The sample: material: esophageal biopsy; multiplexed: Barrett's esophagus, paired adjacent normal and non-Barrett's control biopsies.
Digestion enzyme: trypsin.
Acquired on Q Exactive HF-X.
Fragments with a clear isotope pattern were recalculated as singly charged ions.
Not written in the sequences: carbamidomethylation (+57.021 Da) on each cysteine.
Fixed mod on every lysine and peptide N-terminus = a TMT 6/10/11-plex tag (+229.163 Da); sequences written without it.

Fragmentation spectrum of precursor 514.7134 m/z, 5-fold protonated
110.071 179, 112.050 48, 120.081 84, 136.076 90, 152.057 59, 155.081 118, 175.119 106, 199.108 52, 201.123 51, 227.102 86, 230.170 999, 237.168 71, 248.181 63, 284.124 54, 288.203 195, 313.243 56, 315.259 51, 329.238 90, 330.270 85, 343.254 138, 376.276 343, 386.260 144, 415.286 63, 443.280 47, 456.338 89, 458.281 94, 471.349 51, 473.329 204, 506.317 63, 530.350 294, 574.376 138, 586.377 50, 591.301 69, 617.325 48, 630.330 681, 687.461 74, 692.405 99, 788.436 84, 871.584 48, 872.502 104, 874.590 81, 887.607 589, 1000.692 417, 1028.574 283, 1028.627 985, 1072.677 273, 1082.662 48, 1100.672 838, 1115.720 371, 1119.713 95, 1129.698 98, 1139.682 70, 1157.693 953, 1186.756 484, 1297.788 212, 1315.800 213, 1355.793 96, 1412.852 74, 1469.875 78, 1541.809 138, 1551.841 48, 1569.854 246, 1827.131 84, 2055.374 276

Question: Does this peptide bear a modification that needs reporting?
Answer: No modification to report.

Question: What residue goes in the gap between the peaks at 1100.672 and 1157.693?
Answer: The interval measures 57.021 and matches glycine (G), residue mass 57.021.

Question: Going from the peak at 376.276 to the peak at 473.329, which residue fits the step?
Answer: The difference is 97.053, which corresponds to proline (P), residue mass 97.053.

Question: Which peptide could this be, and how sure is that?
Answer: VEGDLKGPEADIKGPK
Estimated probability: 0.99

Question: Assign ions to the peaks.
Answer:
* 155.081 = internal GP
* 199.108 = internal PE-CO
* 227.102 = internal PE
* 230.170 = cleaved tag
* 237.168 = y2(2+)
* 284.124 = internal GPE
* 329.238 = b1
* 376.276 = y1
* 415.286 = internal KG
* 458.281 = b2
* 471.349 = internal LK
* 473.329 = y2
* 530.350 = y3
* 586.377 = internal DLK
* 630.330 = b4
* 692.405 = b9(2+)
* 887.607 = y4
* 1000.692 = y5
* 1072.677 = a6
* 1082.662 = b6-H2O
* 1100.672 = b6
* 1115.720 = y6
* 1129.698 = a7
* 1139.682 = b7-H2O
* 1157.693 = b7
* 1186.756 = y7
* 1297.788 = y8-H2O
* 1315.800 = y8
* 1412.852 = y9
* 1469.875 = y10
* 1551.841 = b11-H2O
* 1569.854 = b11
* 1827.131 = y11